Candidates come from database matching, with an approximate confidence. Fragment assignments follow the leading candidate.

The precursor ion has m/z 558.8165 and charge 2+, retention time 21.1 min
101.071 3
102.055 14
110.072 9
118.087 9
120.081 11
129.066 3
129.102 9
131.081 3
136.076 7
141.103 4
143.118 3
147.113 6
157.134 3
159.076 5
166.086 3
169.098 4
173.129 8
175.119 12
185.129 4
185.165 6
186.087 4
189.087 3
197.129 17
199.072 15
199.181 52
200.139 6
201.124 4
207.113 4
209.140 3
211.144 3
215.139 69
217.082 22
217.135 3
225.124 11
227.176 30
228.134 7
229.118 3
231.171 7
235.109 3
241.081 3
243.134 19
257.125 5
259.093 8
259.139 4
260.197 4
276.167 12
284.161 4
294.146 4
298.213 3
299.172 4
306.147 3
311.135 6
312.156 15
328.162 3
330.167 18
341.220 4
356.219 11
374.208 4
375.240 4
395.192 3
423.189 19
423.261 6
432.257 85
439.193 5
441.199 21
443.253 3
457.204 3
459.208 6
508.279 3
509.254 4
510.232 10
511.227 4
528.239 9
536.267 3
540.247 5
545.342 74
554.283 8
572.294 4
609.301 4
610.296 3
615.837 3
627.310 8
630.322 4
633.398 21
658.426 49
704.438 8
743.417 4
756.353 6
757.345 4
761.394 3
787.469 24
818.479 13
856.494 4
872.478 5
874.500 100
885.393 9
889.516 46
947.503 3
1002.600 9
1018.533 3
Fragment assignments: 175.12 = y1 | 276.17 = y2 | 375.24 = y3 | 432.26 = y4 | 545.34 = y5 | 658.43 = y6 | 787.47 = y7 | 874.50 = y8 | 243.13 = b2 | 330.17 = b3 | 459.21 = b4 | 572.29 = b5 | 259.14 = y2-NH3 | 856.49 = y8-H2O | 225.12 = b2-H2O | 312.16 = b3-H2O | 441.20 = b4-H2O | 554.28 = b5-H2O | 102.06 = a1 | 215.14 = a2 | 173.13 = internal LS-CO | 189.09 = internal SE-CO | 199.07 = internal SE-H2O | 199.18 = internal LI-CO | 201.12 = internal LS | 217.08 = internal SE | 227.18 = internal LI | 356.22 = internal ELI | 443.25 = internal LSEL
Top hit: ELSELIGVTR (firm, 99%)
Modifications: none
Intensity explained: 62%
Backbone bonds with an ion: 8 of 9
From protein: Fatty acid metabolism regulator protein (fadR, Q9KQU8)
Order not fixed by the main ion series: E1-L2

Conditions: Sample organism: Vibrio cholerae O1 biovar El Tor str. N16961. Sample conditions: strain: N16961; material: membrane fraction; fraction: gel band 10. Proteins were proteolysed with trypsin. Mass spectrometer used: Orbitrap Fusion Lumos.